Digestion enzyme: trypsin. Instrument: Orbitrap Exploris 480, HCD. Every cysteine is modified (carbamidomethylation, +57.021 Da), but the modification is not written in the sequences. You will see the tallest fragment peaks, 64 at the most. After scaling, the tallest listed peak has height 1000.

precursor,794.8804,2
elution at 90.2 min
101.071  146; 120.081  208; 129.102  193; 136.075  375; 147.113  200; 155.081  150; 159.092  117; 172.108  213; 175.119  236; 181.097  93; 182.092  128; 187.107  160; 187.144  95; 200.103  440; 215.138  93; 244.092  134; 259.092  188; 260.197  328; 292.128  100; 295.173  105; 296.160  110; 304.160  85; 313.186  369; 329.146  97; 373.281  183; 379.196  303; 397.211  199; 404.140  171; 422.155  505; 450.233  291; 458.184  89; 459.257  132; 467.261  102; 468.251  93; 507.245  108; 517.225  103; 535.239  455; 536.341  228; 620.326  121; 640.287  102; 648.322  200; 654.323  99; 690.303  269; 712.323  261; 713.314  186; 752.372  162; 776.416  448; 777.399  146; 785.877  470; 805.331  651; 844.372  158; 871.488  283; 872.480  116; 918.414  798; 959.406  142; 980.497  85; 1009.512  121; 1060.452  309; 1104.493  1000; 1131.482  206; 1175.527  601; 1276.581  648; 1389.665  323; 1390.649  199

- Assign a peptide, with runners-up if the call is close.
  #1 QALTAWIDQEEER: confident

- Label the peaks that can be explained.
  a1 101.07
immonium W 159.09
a2 172.11
y1 175.12
b2-H2O 182.09
internal LT-CO 187.14
b2 200.10
internal LT 215.14
internal DQ 244.09
internal EE 259.09
b3-H2O 295.17
b3-NH3 296.16
y2 304.16
b3 313.19
b4-NH3 397.21
b5-H2O 467.26
b6-NH3 654.32
y5 690.30
parent-H2O++ 785.88
y6 805.33
y7 918.41
b9-H2O 1009.51
y8 1104.49
y9 1175.53
y10 1276.58
y11 1389.67

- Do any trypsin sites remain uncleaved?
  There are none.